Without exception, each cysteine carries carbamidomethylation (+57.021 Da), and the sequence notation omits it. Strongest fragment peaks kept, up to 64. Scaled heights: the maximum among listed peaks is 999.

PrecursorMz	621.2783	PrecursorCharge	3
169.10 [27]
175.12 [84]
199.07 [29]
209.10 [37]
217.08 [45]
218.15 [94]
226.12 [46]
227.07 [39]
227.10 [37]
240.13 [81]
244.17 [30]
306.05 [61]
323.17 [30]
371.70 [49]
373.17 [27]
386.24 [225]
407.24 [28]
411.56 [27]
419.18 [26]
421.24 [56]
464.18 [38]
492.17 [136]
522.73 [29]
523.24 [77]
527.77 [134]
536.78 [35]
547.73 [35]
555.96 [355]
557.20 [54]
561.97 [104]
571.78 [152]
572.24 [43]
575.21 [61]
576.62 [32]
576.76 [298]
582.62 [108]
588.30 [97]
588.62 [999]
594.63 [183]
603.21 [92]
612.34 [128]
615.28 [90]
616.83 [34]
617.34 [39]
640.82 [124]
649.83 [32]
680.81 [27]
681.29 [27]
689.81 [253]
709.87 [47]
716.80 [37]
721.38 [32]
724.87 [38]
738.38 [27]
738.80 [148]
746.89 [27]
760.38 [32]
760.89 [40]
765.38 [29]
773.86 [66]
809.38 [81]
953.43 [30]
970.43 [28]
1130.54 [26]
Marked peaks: {"169.10": "PA internal", "218.15": "y2", "227.10": "PE internal", "240.13": "PAA internal", "371.70": "b7-H3PO4++", "386.24": "y4", "421.24": "b8-H3PO4++", "576.76": "b11-H3PO4++", "588.62": "precursor-H3PO4+++", "612.34": "y6", "615.28": "precursor-H2O+++", "689.81": "b13-H3PO4++", "716.80": "y13++", "738.38": "y8-H3PO4", "738.80": "b13++", "773.86": "b15-H3PO4++", "809.38": "b16-H3PO4++"}
Leading candidate: RVSSSRS[Phospho]VSGS[Phospho]PEPAAK
Confidence: 40%
Not ruled out: RVSSS[Phospho]RSVSGS[Phospho]PEPAAK, probability 20%; RVS[Phospho]SSRSVSGS[Phospho]PEPAAK, probability 10%; RVSS[Phospho]SRSVSGS[Phospho]PEPAAK, probability 10%
These differ only in where the modification sits.
Precursor neutral mass: 1860.813 Da

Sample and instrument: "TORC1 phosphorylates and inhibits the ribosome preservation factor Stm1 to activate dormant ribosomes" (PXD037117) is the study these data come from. The study covers Saccharomyces cerevisiae and Homo sapiens. Recorded for this sample: extract: phosphopeptides (Fe(III)-IMAC enrichment). Mass spectrometer: Orbitrap Fusion Lumos.